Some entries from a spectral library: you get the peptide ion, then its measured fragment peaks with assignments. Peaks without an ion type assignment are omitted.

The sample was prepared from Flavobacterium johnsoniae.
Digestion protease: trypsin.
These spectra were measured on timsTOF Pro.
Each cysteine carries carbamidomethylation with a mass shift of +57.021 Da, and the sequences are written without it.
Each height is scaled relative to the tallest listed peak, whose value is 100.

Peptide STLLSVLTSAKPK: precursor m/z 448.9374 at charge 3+
1) 244.164 (25) = y2
2) 284.161 (22) = b3-H2O
3) 287.172 (22) = internal-SAK
4) 388.219 (19) = internal-TSAK
5) 397.244 (18) = b4-H2O
6) 443.291 (37) = y4
7) 465.787 (24) = y9++
8) 578.863 (20) = y11++
9) 613.365 (21) = y6-H2O
10) 631.380 (100) = y6
11) 726.440 (14) = y7-H2O
12) 744.466 (59) = y7
13) 843.545 (20) = y8
14) 912.557 (10) = y9-H2O
15) 930.560 (78) = y9
16) 1043.661 (13) = y10
Estimated probability: 90%